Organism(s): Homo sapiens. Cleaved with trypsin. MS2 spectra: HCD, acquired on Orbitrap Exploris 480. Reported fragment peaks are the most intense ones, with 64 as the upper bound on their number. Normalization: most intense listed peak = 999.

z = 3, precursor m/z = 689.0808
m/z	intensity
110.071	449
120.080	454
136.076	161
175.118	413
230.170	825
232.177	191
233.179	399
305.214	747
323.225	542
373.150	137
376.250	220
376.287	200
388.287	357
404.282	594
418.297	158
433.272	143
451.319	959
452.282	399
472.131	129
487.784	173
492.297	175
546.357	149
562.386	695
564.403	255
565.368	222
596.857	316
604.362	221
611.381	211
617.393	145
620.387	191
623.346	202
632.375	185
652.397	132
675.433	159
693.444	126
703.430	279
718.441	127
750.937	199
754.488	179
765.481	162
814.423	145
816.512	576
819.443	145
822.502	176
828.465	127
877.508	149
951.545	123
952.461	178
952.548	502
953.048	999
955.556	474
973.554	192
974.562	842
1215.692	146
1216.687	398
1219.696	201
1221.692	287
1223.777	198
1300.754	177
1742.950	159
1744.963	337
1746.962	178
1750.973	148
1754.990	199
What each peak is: 451.32 [y1+], 1300.75 [y6+], 750.94 [y8++], 452.28 [b1+], 565.37 [b2+], 652.40 [b3+], 765.48 [b4+], 822.50 [b5+], 951.55 [b6+], 120.08 [imm. F], 305.21 [intact tag]
Top candidate: (+304.21)-FISLGEAC(+57.02)K(+304.21)K(+304.21) (secure)
Modifications: a TMTpro tag on the N-terminus, carbamidomethylation on C8, a TMTpro tag on K9 and a TMTpro tag on K10
Calculated monoisotopic mass: 2064.2223 Da
Share of listed intensity explained: 20%
Bond coverage: 7 of 9
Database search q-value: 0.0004
Protein match: Complement C3 (C3, P01024)
Location: 713-722
Residues the ladder does not order: A7-K9